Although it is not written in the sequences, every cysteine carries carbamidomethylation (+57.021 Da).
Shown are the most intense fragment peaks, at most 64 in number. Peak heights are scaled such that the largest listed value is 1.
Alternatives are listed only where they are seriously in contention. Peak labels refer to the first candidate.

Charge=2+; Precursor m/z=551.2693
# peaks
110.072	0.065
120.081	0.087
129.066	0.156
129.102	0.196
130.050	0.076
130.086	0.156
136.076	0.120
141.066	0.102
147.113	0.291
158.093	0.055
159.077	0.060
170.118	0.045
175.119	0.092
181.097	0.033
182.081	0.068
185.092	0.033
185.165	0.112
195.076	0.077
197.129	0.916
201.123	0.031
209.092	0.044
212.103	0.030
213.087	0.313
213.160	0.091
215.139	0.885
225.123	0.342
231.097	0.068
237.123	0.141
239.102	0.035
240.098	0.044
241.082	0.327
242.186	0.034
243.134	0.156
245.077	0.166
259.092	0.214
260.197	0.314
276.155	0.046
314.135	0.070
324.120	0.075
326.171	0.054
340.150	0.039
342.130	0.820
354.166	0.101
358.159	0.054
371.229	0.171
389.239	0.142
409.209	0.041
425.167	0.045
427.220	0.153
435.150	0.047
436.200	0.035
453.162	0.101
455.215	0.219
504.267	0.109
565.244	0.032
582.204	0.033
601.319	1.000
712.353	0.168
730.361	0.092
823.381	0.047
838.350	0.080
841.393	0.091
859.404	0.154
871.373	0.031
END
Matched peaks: y1-H2O (129.102), y1-NH3 (130.086), y1 (147.113), int(PD-CO) (185.092), int(PD) (213.087), a2 (215.139), b2-H2O (225.123), int(EE-CO) (231.097), int(EE-H2O) (241.082), y2-H2O (242.186), b2 (243.134), int(DE) (245.077), int(EE) (259.092), y2 (260.197), int(EPD-H2O) (324.120), int(DEI-H2O) (340.150), int(EPD) (342.130), b3-H2O (354.166), int(DEI) (358.159), y3-H2O (371.229), y3 (389.239), int(PDEI) (455.215), y4 (504.267), y5 (601.319), y6-H2O (712.353), y6 (730.361), y7-H2O (841.393), y7 (859.404)
Proposed peptide: ELEEPDEIK
Certainty: 99%
Formula: C47H76N10O20 | Error: +0.3 ppm | Explained intensity: 67% | Bonds covered: 7 of 8 | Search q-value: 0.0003 | Protein match: Structural maintenance of chromosomes protein (LOC118268960, A0A2H1WK95) | Residues: 989-997 | Protein's organism: Spodoptera frugiperda | Order not shown by the fragments: E1-L2

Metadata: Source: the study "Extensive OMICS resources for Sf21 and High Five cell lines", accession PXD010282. Species in the dataset: Spodoptera frugiperda and Trichoplusia ni. Sample conditions: strain: Sf21; material: cells; extract: tryptic peptides, high pH reversed-phase prefractionated; method: MaxQuant Andromeda peak list, HCD FTMS. The protease used was trypsin. Multiply charged fragments may be listed at their singly charged m/z, since the data were charge-deconvoluted.